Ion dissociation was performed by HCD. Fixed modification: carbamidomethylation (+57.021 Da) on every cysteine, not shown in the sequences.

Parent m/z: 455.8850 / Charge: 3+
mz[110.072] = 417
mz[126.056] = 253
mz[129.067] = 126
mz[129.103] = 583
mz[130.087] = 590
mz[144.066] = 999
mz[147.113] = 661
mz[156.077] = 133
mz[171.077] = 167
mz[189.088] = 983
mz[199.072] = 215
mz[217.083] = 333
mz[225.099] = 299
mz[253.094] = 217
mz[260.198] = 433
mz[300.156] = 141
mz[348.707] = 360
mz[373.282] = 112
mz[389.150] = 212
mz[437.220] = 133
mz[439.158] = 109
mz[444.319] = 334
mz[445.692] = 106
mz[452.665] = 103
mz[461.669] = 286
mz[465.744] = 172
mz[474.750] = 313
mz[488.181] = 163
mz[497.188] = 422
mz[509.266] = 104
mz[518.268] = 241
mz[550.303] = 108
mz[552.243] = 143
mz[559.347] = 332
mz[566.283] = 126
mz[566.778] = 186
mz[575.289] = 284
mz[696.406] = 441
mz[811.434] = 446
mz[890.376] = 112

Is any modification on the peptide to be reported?
Yes, record deamidation on N6.

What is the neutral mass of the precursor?
1364.633 Da, i.e. (m/z − 1.00728) × 3.

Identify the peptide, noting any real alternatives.
DTNSHN[+0.9840]HDALLK
Match confidence: 99%

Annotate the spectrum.
147.113 -> y1 | 260.198 -> y2 | 373.282 -> y3 | 444.319 -> y4 | 559.347 -> y5 | 696.406 -> y6 | 348.707 -> y6++ | 811.434 -> y7 | 474.750 -> y8++ | 518.268 -> y9++ | 575.289 -> y10++ | 217.083 -> b2 | 461.669 -> b8++ | 497.188 -> b9++ | 129.103 -> y1-H2O | 130.087 -> y1-NH3 | 465.744 -> y8-H2O++ | 509.266 -> y9-H2O++ | 566.283 -> y10-H2O++ | 566.778 -> y10-NH3++ | 199.072 -> b2-H2O | 452.665 -> b8-H2O++ | 488.181 -> b9-H2O++ | 189.088 -> a2 | 225.099 -> internal SH | 253.094 -> internal HN[+0.9840] | 300.156 -> internal DAL | 439.158 -> internal N[+0.9840]HDA | 110.072 -> immonium H

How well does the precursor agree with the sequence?
The calculated m/z equals 455.8846; accordingly, the error equals +0.8 ppm.

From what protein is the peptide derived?
Chorionic somatomammotropin hormone-like 1 (CSHL1, Q14406), residues 178 to 189; the same sequence is also encoded elsewhere (other genes: 2).

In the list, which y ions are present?
y1, y2, y3, y4, y5, y6, y7, y8, y9 and y10.